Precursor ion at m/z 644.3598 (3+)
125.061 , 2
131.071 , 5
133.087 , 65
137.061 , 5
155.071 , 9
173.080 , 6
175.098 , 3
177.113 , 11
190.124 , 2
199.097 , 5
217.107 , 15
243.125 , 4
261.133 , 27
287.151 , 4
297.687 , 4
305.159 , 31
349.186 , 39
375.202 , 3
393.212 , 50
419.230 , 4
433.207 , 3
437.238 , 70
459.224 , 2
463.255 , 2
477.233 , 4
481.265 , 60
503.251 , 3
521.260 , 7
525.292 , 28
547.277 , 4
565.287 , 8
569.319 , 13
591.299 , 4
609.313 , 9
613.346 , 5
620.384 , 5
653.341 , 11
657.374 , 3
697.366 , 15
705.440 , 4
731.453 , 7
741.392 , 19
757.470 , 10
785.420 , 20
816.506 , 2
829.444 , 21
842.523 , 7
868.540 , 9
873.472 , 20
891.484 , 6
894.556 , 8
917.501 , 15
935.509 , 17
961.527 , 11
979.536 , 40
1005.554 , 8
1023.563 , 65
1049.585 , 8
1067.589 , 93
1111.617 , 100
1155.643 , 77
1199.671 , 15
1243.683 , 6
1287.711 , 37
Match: KLQAEAKMALAMAKPMAK - toss-up, 40%
Neutral mass: 1930.058 Da
What each peak is:
y3 2+: 175.10
b3-NH3 2+: 177.11
y3: 349.19
b11-H2O 2+: 569.32
b10-NH3: 1067.59
b11: 1155.64

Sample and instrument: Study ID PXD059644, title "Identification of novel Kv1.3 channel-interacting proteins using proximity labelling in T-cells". Organism of origin: Homo sapiens. Cleavage enzyme: trypsin. Instrument used: Q Exactive. Where isotope peaks gave a fragment's charge, it was converted to its singly charged m/z.